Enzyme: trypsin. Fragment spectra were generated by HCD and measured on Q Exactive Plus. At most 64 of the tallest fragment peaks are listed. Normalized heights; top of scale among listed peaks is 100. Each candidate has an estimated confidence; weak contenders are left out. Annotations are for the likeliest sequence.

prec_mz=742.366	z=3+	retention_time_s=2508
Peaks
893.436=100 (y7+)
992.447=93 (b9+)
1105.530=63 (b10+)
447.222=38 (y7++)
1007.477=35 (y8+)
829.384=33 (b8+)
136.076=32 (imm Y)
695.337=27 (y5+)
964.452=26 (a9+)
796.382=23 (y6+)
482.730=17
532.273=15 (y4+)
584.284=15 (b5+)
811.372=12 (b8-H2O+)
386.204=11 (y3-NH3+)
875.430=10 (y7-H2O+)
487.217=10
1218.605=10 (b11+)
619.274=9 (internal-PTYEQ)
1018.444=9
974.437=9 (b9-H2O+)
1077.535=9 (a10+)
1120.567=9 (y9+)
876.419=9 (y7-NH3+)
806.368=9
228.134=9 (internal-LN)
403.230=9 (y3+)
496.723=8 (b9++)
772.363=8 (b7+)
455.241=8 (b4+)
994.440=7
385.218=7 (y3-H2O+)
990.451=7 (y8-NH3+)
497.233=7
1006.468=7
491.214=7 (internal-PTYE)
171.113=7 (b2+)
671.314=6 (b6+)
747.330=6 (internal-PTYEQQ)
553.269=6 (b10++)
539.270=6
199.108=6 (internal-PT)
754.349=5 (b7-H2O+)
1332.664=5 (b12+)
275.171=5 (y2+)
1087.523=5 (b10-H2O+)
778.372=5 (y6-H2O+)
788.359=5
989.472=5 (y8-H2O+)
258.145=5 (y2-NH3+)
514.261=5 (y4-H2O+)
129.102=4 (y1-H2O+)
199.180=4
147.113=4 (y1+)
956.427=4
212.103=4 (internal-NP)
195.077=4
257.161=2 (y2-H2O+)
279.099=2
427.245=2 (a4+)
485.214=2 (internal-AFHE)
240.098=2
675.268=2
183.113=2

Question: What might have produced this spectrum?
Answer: VAFHESTGYLLNPTYEQQK
P(correct): 0.99

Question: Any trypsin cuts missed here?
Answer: No.

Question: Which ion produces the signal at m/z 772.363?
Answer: The ion b7+ accounts for m/z 772.363: the first 7 residues (VAFHEST), charge 1+.